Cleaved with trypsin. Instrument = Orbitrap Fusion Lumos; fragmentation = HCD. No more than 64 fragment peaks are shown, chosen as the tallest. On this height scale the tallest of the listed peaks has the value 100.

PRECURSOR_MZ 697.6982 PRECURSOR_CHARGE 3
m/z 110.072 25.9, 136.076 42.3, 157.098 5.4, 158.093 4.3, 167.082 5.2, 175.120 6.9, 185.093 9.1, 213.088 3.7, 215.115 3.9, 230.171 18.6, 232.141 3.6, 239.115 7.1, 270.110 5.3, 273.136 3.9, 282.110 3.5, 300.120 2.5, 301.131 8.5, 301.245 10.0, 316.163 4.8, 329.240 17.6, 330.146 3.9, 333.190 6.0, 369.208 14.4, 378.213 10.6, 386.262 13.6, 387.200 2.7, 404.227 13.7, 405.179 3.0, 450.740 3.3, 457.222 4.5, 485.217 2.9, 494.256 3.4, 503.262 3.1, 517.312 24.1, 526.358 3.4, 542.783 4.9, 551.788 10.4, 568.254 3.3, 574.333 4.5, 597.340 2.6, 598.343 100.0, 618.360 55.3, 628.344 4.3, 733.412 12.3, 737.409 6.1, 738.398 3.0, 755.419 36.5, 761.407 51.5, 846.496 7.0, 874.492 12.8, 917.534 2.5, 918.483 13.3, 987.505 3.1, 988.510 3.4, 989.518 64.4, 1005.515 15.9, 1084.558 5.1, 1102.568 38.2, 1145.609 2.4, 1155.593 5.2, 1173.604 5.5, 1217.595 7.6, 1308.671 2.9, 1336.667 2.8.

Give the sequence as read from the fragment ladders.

The precursor at m/z 697.6982, charge 3+, has a neutral mass of 2090.073 Da.

From the C-terminus, the y series, with water plus one proton (19.018) as its origin:
y1 175.120: +156.102 = R
y2 232.141: +57.021 = G
y3 333.190: +101.049 = T
y4 404.227: +71.037 = A
y5 517.312: +113.085 = L/I
y6 618.360: +101.048 = T
y7 755.419: +137.059 = H
y8 918.483: +163.064 = Y
y9 1005.515: +87.032 = S
y10 1102.568: +97.053 = P
y11 1217.595: +115.027 = D
Between the last y ion and the whole peptide (MH+): 873.49 = a gap, not read here

Beginning at a proton (1.007), read the b ions from the N-terminus:
b1 329.240: +328.233 = V with the terminal +229.16
b2 386.262: +57.022 = G
b4 598.343: +212.081 = maybe D + P; order not shown
b5 761.407: +163.064 = Y
b6 874.492: +113.085 = L/I
b7 989.518: +115.026 = D
b9 1173.604: +184.086 = maybe P + S; order not shown
b10 1336.667: +163.063 = Y

So far the sequence reads [TMT6plex]-VG[212.081]YLDPSYHTLATGR, with masses in place of the unread parts. Each L may be isoleucine.

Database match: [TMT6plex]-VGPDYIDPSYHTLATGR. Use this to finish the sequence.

212.081: PD, 212.080 by calculation
Its calculated mass is 2090.064 Da, and the precursor gives 2090.073.

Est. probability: 0.99
Peak annotations: y1 at 175.120, y2 at 232.141, y3 at 333.190, y4 at 404.227, y5 at 517.312, y6 at 618.360, y7 at 755.419, y7^2 at 378.213, y8 at 918.483, y9 at 1005.515, y9^2 at 503.262, y10 at 1102.568, y10^2 at 551.788, y11 at 1217.595, b1 at 329.240, b2 at 386.262, b4 at 598.343, b5 at 761.407, b6 at 874.492, b7 at 989.518, b9 at 1173.604, b10 at 1336.667, y1-NH3 at 158.093, y2-NH3 at 215.115, y3-NH3 at 316.163, y4-NH3 at 387.200, y7-H2O at 737.409, y7-NH3 at 738.398, y7-H2O^2 at 369.208, y8-H2O^2 at 450.740, y9-H2O at 987.505, y9-H2O^2 at 494.256, y10-H2O at 1084.558, y10-H2O^2 at 542.783, b9-H2O at 1155.593, a1 at 301.245, a5 at 733.412, a6 at 846.496, a9 at 1145.609, a10 at 1308.671, internal-PS-CO at 157.098, internal-PS-H2O at 167.082, internal-PS at 185.093, internal-PD at 213.088, internal-HT at 239.115, internal-GPD at 270.110, internal-YH-CO at 273.136, internal-DPS-H2O at 282.110, internal-DPS at 300.120, internal-YH at 301.131, internal-PSYH at 485.217, imm(H) at 110.072, imm(Y) at 136.076, whole tag at 230.171, y9-H2O iso1 at 988.510